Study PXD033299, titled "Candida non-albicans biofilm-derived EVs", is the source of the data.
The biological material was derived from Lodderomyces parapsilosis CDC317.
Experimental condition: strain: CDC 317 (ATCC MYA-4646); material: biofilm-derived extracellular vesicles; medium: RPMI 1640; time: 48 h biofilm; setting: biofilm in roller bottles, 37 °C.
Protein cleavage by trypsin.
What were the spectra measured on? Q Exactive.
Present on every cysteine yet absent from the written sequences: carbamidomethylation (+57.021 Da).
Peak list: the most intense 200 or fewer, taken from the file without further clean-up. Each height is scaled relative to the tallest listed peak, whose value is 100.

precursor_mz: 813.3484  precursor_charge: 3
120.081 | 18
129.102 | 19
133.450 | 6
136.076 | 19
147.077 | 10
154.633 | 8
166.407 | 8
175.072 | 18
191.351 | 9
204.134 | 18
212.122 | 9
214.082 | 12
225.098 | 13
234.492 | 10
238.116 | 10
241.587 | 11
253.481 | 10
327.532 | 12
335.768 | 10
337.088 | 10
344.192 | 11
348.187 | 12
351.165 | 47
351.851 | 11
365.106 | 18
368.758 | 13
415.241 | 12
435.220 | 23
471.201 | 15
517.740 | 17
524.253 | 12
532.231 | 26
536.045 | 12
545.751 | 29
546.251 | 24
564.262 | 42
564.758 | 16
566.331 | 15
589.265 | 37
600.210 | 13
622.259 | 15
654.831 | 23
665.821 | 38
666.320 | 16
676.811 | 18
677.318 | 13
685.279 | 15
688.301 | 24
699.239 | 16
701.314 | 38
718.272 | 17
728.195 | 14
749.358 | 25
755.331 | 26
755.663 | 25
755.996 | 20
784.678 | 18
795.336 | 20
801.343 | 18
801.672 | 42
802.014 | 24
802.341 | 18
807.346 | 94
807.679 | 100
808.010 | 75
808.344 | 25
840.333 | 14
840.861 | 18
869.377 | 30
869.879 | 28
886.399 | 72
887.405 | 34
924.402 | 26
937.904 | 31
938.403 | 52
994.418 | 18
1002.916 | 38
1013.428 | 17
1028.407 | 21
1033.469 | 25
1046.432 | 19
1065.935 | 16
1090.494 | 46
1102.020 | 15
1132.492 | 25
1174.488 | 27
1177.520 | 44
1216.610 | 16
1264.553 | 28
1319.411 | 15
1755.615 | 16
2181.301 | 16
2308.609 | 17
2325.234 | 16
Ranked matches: {"SSGFGQHGSGSGQSSGFGQHESGSGK": "99%"}
Modified residues: none
Calculated mass: 2437.0279 Da
Share of listed intensity explained: 59%
Bond coverage: 13 of 25
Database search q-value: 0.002
From protein: Filaggrin-2 (FLG2, Q5D862)
Residues: 958-983
Taxon: Homo sapiens
Measured neutral mass: 2437.023 Da
Order taken from the database: G3-G8, S9-G12, G18-Q19, G23-S24, G25-K26
Peak identities: 807.679 precursor-H2O+++ M+1, 807.346 precursor-H2O+++, 808.010 precursor-H2O+++ M+2, 886.399 y9, 938.403 b20++ M+1, 351.165 y7++, 1090.494 y11, 1177.520 y12, 564.262 y6, 701.314 y7, 589.265 y12++, 887.405 y9 M+1, 937.904 b20++, 869.377 b19++, 545.751 y11++, 1264.553 y13, 869.879 b19++ M+1, 1174.488 b13, 755.331 y24+++, 1033.469 y10, 755.663 y24+++ M+1, 1132.492 y24++, 808.344 precursor-H2O+++ M+3, 688.301 y14-NH3++, 546.251 y11++ M+1, 435.220 y5, 1028.407 b12-H2O, 755.996 y24+++ M+2, 1046.432 b12, 129.102 y1-H2O, 120.081 immonium F, 204.134 y2, 175.072 b2, 840.861 y18++, 1065.935 b23-NH3++, 622.259 b14-H2O++, 214.082 b3-H2O, 348.187 y4, 147.077 a2